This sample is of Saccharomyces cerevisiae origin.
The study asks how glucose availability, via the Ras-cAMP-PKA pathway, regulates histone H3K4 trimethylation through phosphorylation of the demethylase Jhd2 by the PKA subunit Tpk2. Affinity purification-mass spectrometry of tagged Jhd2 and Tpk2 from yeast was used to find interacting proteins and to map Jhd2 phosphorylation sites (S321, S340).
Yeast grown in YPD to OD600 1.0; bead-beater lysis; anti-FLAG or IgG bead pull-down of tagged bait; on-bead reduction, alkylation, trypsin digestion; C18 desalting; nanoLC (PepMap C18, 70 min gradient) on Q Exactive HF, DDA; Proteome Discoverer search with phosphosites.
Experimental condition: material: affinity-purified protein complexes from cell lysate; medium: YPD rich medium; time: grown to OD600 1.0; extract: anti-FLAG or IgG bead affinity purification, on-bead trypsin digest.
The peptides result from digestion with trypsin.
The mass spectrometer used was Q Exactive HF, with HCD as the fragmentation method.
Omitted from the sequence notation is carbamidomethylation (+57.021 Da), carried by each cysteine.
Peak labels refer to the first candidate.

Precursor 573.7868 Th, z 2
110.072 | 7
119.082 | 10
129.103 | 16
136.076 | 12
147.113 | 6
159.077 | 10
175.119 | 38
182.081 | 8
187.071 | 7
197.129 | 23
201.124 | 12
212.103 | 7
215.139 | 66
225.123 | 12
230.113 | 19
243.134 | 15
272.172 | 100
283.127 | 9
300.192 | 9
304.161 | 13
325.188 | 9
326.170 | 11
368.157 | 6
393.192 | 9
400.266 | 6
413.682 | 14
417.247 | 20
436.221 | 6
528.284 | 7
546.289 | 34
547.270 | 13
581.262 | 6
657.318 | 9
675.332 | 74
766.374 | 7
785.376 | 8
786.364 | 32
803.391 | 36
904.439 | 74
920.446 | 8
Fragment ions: {"175.119": "y1", "304.161": "y2", "417.247": "y3", "546.289": "y4", "675.332": "y5", "803.391": "y6", "904.439": "y7", "243.134": "b2", "528.284": "y4-18", "657.318": "y5-18", "785.376": "y6-18", "786.364": "y6-17", "393.192": "y6-18^2", "225.123": "b2-18", "326.170": "b3-18", "215.139": "a2", "212.103": "internal TQ-18", "230.113": "internal TQ"}
Possible identities:
- ELTQEELER (very high)
Modified residues: none | Molecular formula: C47H79N13O20 | Calculated monoisotopic mass: 1145.5564 Da | Intensity explained: 61% | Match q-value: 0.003 | Protein: Small ribosomal subunit protein uS13A (RPS18A, P0CX55) | Taxon: Saccharomyces cerevisiae | Measured neutral mass: 1145.559 Da | Termini: one end was not made by the enzyme